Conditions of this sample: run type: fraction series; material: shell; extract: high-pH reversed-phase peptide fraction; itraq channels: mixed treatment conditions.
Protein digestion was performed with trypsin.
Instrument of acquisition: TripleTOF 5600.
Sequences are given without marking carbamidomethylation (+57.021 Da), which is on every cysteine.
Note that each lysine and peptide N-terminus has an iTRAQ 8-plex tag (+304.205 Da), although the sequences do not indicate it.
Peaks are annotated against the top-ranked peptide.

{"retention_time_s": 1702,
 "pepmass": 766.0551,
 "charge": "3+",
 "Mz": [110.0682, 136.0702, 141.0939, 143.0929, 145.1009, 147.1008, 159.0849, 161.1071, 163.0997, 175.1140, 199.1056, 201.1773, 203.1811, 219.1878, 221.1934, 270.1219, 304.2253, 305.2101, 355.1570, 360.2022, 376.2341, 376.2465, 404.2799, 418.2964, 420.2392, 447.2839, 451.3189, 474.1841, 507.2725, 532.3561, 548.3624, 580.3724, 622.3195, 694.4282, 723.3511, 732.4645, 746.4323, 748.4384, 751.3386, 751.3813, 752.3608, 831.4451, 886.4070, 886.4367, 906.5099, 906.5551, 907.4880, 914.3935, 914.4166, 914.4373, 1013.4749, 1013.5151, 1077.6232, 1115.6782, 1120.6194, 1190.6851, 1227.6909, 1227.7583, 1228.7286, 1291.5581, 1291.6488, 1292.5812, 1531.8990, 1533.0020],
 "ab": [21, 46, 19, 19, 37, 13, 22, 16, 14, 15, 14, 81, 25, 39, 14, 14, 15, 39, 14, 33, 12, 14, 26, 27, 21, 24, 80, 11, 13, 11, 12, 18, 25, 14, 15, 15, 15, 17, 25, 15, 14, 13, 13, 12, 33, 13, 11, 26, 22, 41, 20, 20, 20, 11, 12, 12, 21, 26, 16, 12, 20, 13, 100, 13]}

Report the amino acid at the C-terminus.
K, lysine.

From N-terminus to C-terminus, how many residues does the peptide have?
A total of 14 residues.

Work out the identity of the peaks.
420.2392: b1
451.3189: y1
507.2725: b2
694.4282: y3
723.3511: a4
751.3386: b4
886.4070: a5
886.4367: y12-H2O 2+
906.5099: y5
914.3935: b5
1013.4749: b6
1291.5581: b8

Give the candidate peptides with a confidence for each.
DSDEYVYDVPDGWK
Probability correct: 99%

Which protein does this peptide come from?
PsbP C-terminal domain-containing protein (Ahy_A08g040338, A0A445BYX6), residues 101 to 114.

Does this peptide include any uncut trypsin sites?
None present.

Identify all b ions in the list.
b1, b2, b4, b5, b6 and b8.